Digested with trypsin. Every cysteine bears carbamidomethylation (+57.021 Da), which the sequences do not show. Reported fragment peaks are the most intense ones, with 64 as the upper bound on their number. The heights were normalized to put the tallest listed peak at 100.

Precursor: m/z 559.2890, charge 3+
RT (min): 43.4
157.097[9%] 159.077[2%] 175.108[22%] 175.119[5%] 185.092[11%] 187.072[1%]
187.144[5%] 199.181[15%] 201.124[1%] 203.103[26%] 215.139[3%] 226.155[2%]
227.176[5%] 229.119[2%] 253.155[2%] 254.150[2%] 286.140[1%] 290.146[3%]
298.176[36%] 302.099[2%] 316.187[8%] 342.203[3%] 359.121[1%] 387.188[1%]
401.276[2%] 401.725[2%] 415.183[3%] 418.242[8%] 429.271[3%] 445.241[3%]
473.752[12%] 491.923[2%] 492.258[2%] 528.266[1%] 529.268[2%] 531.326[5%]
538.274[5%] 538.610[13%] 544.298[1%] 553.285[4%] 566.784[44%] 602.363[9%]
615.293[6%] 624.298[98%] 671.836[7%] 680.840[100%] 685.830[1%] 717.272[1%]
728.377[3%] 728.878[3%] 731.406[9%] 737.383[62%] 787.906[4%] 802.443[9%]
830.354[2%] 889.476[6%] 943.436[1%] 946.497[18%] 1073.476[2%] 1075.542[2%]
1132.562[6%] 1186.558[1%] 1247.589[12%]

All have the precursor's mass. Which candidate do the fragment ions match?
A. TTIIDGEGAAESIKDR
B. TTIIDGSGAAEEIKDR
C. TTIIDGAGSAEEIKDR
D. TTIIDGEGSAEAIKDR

The peptide is TTIIDGEGSAEAIKDR (D).

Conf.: 99%
Annotated peaks:
680.84: y13++
624.30: y12++
737.38: y14++
566.78: y11++
298.18: b3-H2O
203.10: b2
175.11: a2
946.50: y9
199.18: internal II-CO
473.75: y9++
1247.59: y12
185.09: b2-H2O
802.44: y7
731.41: y6
602.36: y5
418.24: y3
316.19: b3
671.84: y13-H2O++
1132.56: y11
615.29: y12-H2O++
889.48: y8
175.12: y1
187.14: internal TI-CO
227.18: internal II
531.33: y4
538.27: y10++
787.91: y15++
553.29: parent-H2O+++
290.15: y2
342.20: internal IID
415.18: internal IDGE
215.14: internal TI
445.24: y8++
728.88: y14-H2O++ 13C
728.38: y14-H2O++
429.27: b4
302.10: internal DGE
159.08: internal SA
229.12: internal ID
1075.54: y10
529.27: y10-H2O++
401.28: a4
492.26: y14+++ 13C
491.92: y14+++
401.73: y7++
286.14: internal IDG
187.07: internal GE
201.12: internal ID-CO
544.30: b5
359.12: internal DGEG